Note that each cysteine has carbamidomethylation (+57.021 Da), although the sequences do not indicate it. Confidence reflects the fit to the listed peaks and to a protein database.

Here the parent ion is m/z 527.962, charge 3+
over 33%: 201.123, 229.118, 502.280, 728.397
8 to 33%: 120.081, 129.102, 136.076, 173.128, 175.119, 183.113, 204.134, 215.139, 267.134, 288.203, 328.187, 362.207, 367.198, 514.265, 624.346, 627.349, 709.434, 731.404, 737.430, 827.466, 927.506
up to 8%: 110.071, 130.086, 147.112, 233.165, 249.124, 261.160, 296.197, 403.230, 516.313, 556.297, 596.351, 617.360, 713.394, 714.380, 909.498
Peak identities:
175.119	y1 +R
502.280	y4 +PMV
927.506	y8
229.118	b2 +LD
328.187	b3 +V
556.297	b5 +VE
909.498	y8-H2O
201.123	a2
Best hit: LDVVEVPTNLPMVR
Confidence: 90%
Mods: none | Elemental formula: C70H120N18O21S | Matched intensity: 36% | From protein: Protein translocase subunit SecA (secA, A0A857DLM9) | Protein positions: 386-399 | Taxon: Dehalobacter restrictus | Measured neutral mass: 1580.864 Da | Order not fixed by the main ion series: L1-D2, V4-E5, P7-L10, P11-V13
Probably co-isolated: DLVTIFYGK, 2+, precursor 528.29. Ions: y1 147.112, y2 204.134, y3 367.198, y4 514.265, y5 627.349, y6 728.397, y7 827.466

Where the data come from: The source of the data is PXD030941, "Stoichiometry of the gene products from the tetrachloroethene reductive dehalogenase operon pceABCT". The sample comes from Dehalobacter restrictus. For digestion, trypsin was used. Setup: Orbitrap Exploris 480, HCD.